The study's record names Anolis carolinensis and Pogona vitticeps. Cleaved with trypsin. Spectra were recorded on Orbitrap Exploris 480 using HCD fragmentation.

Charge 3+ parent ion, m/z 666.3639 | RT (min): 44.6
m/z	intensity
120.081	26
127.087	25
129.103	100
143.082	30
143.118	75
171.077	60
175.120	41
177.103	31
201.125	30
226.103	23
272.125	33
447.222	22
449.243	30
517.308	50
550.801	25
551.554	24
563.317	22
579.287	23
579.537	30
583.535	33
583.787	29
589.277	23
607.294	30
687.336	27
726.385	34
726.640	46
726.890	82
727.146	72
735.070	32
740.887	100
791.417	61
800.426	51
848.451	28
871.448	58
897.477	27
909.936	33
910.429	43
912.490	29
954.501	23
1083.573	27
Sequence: VRAENRFGIGPPADTIQR
Match probability: 90%
Chemical formula: C86H141N29O26
Share of listed intensity explained: 33%
Cleavages seen: 7 of 17
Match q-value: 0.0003
Taxon: Pogona vitticeps
Observed mass: 1996.070 Da
Matched peaks: 740.89 -> b14++, 791.42 -> b15++, 871.45 -> y16++, 800.43 -> y7, 517.31 -> y4, 175.12 -> y1, 449.24 -> y8++, 897.48 -> y8, 1083.57 -> b10-NH3, 120.08 -> b2-NH3++, 550.80 -> b10++, 954.50 -> y9